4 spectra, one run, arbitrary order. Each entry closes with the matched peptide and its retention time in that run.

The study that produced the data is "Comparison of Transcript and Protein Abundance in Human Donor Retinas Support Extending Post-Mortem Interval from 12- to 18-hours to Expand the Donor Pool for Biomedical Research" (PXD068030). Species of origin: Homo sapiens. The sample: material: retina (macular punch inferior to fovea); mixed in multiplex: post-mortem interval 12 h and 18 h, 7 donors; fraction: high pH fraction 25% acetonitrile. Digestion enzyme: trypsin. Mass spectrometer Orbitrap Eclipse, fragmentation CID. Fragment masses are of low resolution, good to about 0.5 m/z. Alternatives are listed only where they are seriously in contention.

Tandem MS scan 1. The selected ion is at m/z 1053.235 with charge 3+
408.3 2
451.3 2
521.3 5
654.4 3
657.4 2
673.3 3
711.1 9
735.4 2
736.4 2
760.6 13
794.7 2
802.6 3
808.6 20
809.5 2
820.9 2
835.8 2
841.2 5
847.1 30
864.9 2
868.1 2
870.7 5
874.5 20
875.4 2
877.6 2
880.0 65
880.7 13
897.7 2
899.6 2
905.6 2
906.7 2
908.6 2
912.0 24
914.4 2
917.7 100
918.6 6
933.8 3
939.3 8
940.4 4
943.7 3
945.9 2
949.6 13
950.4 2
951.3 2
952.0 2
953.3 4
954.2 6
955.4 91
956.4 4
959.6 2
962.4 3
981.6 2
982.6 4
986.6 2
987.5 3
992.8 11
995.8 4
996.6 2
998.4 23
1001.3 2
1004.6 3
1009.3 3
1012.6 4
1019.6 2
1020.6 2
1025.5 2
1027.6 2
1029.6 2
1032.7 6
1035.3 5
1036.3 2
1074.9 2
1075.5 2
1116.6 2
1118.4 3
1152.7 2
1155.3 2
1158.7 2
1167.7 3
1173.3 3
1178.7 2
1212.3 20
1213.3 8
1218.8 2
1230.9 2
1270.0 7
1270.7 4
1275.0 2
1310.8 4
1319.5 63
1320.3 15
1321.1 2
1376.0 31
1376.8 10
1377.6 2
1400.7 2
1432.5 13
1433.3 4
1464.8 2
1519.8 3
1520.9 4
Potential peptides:
- [+304.2071]-VVVAENFDEIVNNENK[+304.2071]DVLIEF: 99%
Matched peaks: 1319.5 (b18^2), 1376.0 (b19^2), 1212.3 (b16^2), 874.5 (b13^2), 808.6 (b12-H2O^2), 1432.5 (b20^2), 760.6 (b11^2), 711.1 (b10^2), 939.3 (b14^2), 521.3 (y4), 1519.8 (b11), 1167.7 (y7), 802.6 (b5), 735.4 (y6)
Eluted at 105.1 min

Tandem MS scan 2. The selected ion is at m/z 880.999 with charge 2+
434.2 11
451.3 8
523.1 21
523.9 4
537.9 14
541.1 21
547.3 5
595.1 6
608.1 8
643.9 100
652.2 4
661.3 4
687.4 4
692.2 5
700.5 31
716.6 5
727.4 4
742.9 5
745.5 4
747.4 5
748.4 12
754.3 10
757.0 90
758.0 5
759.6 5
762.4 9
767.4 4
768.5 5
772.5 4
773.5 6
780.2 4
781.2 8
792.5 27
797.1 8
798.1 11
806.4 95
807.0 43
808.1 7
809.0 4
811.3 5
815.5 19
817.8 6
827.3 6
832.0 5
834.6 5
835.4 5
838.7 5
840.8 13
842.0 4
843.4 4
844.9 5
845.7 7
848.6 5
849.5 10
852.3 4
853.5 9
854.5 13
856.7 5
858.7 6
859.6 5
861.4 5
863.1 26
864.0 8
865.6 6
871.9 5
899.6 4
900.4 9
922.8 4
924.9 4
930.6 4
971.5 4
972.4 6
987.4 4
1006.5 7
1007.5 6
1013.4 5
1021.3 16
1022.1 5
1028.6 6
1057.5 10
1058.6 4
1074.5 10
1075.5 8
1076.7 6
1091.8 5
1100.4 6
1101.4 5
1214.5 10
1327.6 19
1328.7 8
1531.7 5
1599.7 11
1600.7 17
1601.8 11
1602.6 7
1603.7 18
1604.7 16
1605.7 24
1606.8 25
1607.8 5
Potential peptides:
- [+304.2071]-ELNSLGRPDILVM: 99%
Matched peaks: 643.9 (b9^2), 806.4 (b12^2), 757.0 (b11^2), 700.5 (b10^2), 1327.6 (y12), 537.9 (b7^2), 748.4 (b4), 434.2 (b1), 1214.5 (y11), 1074.5 (b7), 1057.5 (b7-NH3), 900.4 (y8), 1075.5 (b7 isotope), 1328.7 (y12 isotope), 547.3 (b2), 861.4 (b5), 687.4 (y6), 1058.6 (b7-NH3 isotope), 661.3 (b3)
Eluted at 79.0 min

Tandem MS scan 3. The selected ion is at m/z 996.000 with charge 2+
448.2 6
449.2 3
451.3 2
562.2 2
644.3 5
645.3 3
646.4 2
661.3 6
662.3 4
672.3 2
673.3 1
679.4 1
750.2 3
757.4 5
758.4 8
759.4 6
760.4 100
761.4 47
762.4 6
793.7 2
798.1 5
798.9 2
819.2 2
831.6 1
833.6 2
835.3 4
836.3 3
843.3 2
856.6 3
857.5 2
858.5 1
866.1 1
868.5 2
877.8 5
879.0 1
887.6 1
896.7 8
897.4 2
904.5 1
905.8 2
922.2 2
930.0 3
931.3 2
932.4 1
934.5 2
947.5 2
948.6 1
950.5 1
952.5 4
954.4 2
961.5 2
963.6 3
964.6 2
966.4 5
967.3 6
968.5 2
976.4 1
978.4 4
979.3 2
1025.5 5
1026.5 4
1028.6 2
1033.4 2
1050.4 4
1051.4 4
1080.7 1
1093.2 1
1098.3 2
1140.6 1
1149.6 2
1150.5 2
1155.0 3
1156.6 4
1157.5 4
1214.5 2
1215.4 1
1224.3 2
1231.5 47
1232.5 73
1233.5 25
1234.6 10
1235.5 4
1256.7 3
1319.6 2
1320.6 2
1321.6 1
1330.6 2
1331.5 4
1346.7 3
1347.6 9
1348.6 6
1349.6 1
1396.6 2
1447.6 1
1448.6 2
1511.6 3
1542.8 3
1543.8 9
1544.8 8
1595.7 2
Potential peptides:
- [+304.2071]-AGEVVPPAMYQFSQY: 99%
Matched peaks: 760.4 (b5), 761.4 (b5 isotope), 1231.5 (y10), 661.3 (b4), 1025.5 (b8), 966.4 (y7), 835.3 (y6), 1156.6 (b9), 1026.5 (b8 isotope), 1320.6 (b10 isotope), 1319.6 (b10), 1214.5 (y10-NH3), 672.3 (y5), 1215.4 (y10-NH3 isotope)
Eluted at 88.2 min

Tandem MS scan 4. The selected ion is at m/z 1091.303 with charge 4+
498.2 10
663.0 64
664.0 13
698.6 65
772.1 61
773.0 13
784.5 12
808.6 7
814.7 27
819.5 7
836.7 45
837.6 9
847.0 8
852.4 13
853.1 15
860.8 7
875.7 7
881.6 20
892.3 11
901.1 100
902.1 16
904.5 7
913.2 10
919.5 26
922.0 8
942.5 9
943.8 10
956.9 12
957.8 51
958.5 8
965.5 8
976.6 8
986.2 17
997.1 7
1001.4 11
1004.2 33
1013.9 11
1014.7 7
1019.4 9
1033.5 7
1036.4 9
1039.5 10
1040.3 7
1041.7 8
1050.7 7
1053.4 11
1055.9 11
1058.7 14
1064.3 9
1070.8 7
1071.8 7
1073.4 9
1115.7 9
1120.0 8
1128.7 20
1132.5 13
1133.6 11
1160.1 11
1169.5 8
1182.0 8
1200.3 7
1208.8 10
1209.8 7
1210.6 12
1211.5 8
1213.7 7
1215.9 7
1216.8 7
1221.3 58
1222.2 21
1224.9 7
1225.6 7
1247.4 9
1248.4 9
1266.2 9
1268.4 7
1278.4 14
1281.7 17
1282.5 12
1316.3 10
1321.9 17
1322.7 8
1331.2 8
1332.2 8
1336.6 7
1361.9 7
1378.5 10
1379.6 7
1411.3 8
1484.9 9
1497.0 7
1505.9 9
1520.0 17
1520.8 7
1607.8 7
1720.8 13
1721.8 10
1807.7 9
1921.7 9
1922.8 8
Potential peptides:
- TDSLTGEDSLLDC[+57.0215]SLLSNPTTDLLEEFAPTAISAPVHK[+304.2071]: 99%
Matched peaks: 901.1 (y14^2), 698.6 (y11^2), 663.0 (y10^2), 772.1 (y12^2), 1221.3 (y20^2), 957.8 (y15^2), 836.7 (y13^2), 814.7 (y20^3), 919.5 (y23^3), 881.6 (y22^3), 986.2 (y25^3), 1520.0 (b28^2), 1321.9 (y22^2), 1281.7 (b24^2), 1278.4 (y21^2), 1720.8 (b16), 1132.5 (b11), 1210.6 (y9-NH3), 784.5 (y4), 1133.6 (b11 isotope), 1378.5 (y23^2), 1039.5 (y26^3), 1316.3 (y34^3), 1721.8 (b16 isotope), 1247.4 (b12), 1248.4 (b12 isotope), 942.5 (y6), 1921.7 (b18), 1019.4 (b10), 1807.7 (b17), 1211.5 (y9-NH3 isotope), 1922.8 (b18 isotope), 1607.8 (b15), 819.5 (b8)
Eluted at 113.0 min